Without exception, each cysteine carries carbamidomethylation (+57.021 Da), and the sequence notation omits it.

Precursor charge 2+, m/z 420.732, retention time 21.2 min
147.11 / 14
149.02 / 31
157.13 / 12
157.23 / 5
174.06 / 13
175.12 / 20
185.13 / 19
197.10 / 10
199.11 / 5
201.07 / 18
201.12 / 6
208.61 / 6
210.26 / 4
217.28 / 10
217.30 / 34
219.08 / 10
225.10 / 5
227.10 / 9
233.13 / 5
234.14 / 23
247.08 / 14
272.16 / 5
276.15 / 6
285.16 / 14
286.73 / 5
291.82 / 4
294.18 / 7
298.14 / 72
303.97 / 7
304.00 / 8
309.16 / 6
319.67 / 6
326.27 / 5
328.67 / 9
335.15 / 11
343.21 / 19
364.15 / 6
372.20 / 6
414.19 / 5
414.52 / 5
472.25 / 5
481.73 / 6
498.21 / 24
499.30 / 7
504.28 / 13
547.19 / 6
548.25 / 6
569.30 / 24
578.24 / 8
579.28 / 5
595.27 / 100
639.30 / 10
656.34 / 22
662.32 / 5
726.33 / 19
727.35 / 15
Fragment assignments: y1 at 175.12, y3 at 343.21, y4 at 472.25, y5 at 569.30, y5++ at 285.16, y6 at 656.34, y6++ at 328.67, b2 at 185.13, b3 at 272.16, y5-H2O++ at 276.15, y6-H2O++ at 319.67, a2 at 157.13
Peptide: LASPEPAR, probability 99%
Modifications: none
Chemical formula: C36H61N11O12
Monoisotopic mass: 839.4501 Da
Intensity explained: 22%
Backbone bonds with an ion: 5 of 7
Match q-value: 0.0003
Source protein: Dynein axonemal assembly factor 5 (DNAAF5, G3N314)
Location: 132-139
Protein's organism: Bos taurus
Observed mass: 839.449 Da

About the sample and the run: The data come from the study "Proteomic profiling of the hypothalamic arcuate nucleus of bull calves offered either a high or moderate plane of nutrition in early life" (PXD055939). Sample from Bos taurus. Sample details: material: hypothalamic arcuate nucleus. The protein sample was treated with trypsin for digestion. Instrument: Q Exactive HF (fragmentation by HCD).